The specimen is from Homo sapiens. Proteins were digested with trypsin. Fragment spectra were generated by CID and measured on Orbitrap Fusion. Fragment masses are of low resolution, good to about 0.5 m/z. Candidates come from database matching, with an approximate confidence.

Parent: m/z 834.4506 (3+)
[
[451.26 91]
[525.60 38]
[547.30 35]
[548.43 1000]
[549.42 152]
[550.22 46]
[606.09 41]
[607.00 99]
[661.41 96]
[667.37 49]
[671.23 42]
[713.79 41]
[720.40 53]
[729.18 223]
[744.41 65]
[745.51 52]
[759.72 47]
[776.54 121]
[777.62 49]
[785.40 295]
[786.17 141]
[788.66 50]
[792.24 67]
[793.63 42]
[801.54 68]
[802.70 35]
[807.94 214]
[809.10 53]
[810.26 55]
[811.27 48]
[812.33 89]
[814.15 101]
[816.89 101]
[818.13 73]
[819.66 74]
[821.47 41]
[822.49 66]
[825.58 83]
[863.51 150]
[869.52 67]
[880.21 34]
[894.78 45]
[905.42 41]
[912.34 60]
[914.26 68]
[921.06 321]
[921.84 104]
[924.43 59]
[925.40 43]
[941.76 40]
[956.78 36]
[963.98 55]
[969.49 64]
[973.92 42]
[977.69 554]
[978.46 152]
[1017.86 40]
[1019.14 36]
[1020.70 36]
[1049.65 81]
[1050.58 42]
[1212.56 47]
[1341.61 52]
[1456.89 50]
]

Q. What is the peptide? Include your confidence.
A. (tmtpro)-STLEENAYEDIVGDLPK(tmtpro), probability 99%

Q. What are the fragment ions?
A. 451.26 [y1], 548.43 [y2], 549.42 [y2 isotope], 607.00 [b8^2], 661.41 [y3], 729.18 [b10^2], 776.54 [y4], 777.62 [y4 isotope], 785.40 [b11^2], 819.66 [y12^2], 863.51 [b13^2], 921.06 [b14^2], 977.69 [b15^2], 1049.65 [b7], 1050.58 [b7 isotope], 1212.56 [b8], 1341.61 [b9]

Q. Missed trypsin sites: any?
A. No.

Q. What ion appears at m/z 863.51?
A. m/z 863.51, ion b13^2, the first 13 residues (STLEENAYEDIVG), charge 2+.

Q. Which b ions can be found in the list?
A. b7, b8, b9, b10, b11, b13, b14 and b15.